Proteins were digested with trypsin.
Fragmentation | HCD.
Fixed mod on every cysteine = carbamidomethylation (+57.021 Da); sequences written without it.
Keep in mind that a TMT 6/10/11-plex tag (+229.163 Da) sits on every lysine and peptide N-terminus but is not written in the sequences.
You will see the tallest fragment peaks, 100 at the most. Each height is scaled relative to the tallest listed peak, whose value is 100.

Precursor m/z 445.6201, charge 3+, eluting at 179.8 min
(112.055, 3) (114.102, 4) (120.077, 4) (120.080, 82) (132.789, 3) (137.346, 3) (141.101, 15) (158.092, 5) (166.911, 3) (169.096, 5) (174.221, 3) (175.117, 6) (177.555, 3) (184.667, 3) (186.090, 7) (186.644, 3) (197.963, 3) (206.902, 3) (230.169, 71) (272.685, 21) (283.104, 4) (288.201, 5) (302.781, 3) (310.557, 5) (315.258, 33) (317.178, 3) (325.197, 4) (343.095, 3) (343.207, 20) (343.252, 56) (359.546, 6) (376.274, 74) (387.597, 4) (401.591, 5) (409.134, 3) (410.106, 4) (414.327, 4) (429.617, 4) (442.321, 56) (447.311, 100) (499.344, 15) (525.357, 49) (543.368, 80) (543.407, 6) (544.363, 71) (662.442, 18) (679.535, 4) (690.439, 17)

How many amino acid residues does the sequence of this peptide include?
Residue count: 8.

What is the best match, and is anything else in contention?
IVTFTPAK
Certainty: 0.99

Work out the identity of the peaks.
y2 447.311 | immonium F 120.080 | b3 543.368 | y1 376.274 | y3 544.363 | whole tag 230.169 | b1 343.252 | b2 442.321 | b3-H2O 525.357 | a1 315.258 | y3++ 272.685 | a4 662.442 | b4 690.439 | int(PA-CO) 141.101 | int(PA) 169.096 | a2 414.327

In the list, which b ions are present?
b1, b2, b3 and b4.

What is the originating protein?
Uncharacterized protein (CHLRE_09g392867v5, A0A2K3DCH9), residues 3026 to 3033; it is shared, with other genes numbering 1.

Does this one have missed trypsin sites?
None present.

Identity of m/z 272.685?
At m/z 272.685 the ion is y3++, which denotes the last 3 residues (PAK), charge 2+.